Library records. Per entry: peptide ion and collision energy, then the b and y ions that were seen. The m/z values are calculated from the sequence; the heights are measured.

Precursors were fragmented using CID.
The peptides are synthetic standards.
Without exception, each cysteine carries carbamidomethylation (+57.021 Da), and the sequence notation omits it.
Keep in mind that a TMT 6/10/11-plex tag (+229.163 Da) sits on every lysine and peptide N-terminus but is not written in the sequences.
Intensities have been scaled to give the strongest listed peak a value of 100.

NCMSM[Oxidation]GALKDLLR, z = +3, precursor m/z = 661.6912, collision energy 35
1. 344.213: 4 <b1>
2. 401.287: 66 <y3>
3. 437.290: 2 <y5++>
4. 493.832: 2 <y6++>
5. 504.244: 10 <b2>
6. 516.314: 4 <y4>
7. 529.350: 5 <y7++>
8. 557.861: 4 <y8++>
9. 631.379: 11 <y9++>
10. 635.284: 6 <b3>
11. 674.895: 1 <y10++>
12. 734.380: 9 <b9++>
13. 740.415: 5 <y11++>
14. 791.893: 100 <b10++>
15. 820.430: 3 <y12++>
16. 848.435: 18 <b11++>
17. 869.352: 3 <b5>
18. 873.572: 36 <y5>
19. 904.977: 26 <b12++>
20. 926.373: 2 <b6>
21. 997.410: 2 <b7>
22. 1114.715: 2 <y8>

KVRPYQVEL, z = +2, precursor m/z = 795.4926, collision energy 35
1. 261.145: 1 <y2>
2. 470.329: 2 <b4++>
3. 488.271: 3 <y4>
4. 551.860: 9 <b5++>
5. 587.428: 18 <b1>
6. 615.890: 50 <b6++>
7. 651.335: 28 <y5>
8. 665.424: 26 <b7++>
9. 686.497: 8 <b2>
10. 729.945: 100 <b8++>
11. 748.388: 8 <y6>
12. 842.598: 13 <b3>
13. 904.489: 7 <y7>
14. 1003.557: 14 <y8>
15. 1102.714: 2 <b5>
16. 1230.772: 3 <b6>
17. 1329.841: 2 <b7>

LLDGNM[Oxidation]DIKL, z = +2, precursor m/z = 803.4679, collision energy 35
1. 343.254: 14 <b1>
2. 456.338: 15 <b2>
3. 489.360: 14 <y2>
4. 571.365: 100 <b3>
5. 602.444: 61 <y3>
6. 628.387: 3 <b4>
7. 717.471: 5 <y4>
8. 737.921: 24 <b9++>
9. 742.430: 4 <b5>
10. 864.506: 2 <y5>
11. 889.465: 2 <b6>
12. 978.549: 1 <y6>
13. 1004.492: 32 <b7>
14. 1035.571: 54 <y7>
15. 1117.576: 6 <b8>
16. 1150.598: 9 <y8>
17. 1263.682: 8 <y9>